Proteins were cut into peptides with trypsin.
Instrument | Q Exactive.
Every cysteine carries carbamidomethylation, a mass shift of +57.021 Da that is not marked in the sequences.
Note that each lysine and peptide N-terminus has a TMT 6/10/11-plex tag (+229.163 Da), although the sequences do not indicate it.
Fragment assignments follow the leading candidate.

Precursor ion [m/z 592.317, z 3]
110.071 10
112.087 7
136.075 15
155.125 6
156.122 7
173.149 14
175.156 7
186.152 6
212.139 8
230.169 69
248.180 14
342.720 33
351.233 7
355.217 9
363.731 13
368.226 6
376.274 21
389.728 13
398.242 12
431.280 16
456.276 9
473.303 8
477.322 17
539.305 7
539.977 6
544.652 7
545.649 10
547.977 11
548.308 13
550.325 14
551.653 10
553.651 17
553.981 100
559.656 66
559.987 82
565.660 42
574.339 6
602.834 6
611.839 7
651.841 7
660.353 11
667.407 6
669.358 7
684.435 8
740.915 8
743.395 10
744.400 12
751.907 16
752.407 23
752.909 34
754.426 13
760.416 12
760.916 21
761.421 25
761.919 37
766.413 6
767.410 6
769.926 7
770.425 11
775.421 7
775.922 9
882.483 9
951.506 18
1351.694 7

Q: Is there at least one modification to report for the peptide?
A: Yes, list phosphorylation on S5.

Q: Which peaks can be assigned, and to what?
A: y1 (376.274); y2 (477.322); y4 (754.426); y5 (882.483); b2 (473.303); b4++ (363.731); y3-NH3 (574.339); y6-H3PO4 (951.506); y8-H3PO4++ (602.834); b2-NH3 (456.276); b4-NH3++ (355.217); b5-H3PO4++ (398.242); prec-H3PO4+++ (559.656); R-NH3 immonium (112.087); Y immonium (136.075); tag ion (230.169); prec-H3PO4+++ isotope (559.987)

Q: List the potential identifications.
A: SRPRS(ph)QYNTK
Est. probability: 0.99

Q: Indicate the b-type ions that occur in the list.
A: b2 and b4.

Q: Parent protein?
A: SLIT-ROBO Rho GTPase-activating protein 1 (SRGAP1, Q7Z6B7), residues 493 to 502.

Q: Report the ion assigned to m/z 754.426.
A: The peak at m/z 754.426 comes from y4, that is, the last 4 residues (YNTK), charge 1+.

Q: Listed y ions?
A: y1, y2, y4 and y5.